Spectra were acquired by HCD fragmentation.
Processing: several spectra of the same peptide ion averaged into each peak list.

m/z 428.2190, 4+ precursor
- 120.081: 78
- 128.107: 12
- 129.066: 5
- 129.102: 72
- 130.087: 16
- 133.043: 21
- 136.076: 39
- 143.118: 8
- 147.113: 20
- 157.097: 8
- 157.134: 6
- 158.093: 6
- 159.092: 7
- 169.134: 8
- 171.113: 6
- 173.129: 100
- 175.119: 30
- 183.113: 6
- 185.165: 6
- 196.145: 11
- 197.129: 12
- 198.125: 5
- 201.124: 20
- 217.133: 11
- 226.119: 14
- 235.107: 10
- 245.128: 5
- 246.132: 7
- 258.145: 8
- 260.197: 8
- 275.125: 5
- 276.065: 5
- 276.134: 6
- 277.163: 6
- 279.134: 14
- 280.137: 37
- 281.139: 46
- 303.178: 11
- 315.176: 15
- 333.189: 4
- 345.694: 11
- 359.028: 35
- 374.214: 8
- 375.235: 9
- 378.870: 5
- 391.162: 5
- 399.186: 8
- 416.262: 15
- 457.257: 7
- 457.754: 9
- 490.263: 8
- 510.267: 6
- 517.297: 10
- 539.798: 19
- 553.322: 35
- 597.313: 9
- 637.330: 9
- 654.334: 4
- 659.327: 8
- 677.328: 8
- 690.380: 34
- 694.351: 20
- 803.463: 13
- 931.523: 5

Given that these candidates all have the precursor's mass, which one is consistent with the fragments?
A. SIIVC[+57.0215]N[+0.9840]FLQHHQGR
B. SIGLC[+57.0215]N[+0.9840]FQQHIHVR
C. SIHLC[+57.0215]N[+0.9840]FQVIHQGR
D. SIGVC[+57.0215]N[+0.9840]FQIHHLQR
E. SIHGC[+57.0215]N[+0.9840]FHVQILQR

D fits best. Matched fragment ions of the b and y series: 2 for A, 3 for B, 2 for C, 14 for D and 4 for E.

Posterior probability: 99%
Annotated peaks: 175.119 = y1 +R | 303.178 = y2 +Q | 416.262 = y3 +L | 553.322 = y4 +H | 277.163 = y4 2+ | 690.380 = y5 +H | 345.694 = y5 2+ | 803.463 = y6 +I | 931.523 = y7 +Q | 539.798 = y8 2+ +F | 597.313 = y9 2+ +N[+0.9840] | 677.328 = y10 2+ +C[+57.0215] | 201.124 = b2 +SI | 258.145 = b3 +G | 158.093 = y1-NH3 | 457.754 = y7-NH3 2+ | 183.113 = b2-H2O | 173.129 = a2 | 129.102 = internal-GV-CO | 143.118 = internal-IG-CO | 157.097 = internal-GV | 171.113 = internal-IG | 275.125 = internal-HH | 276.065 = internal-C[+57.0215]N[+0.9840] | 276.134 = internal-FQ | 391.162 = internal-N[+0.9840]FQ | 120.081 = imm F | 133.043 = imm C(cam)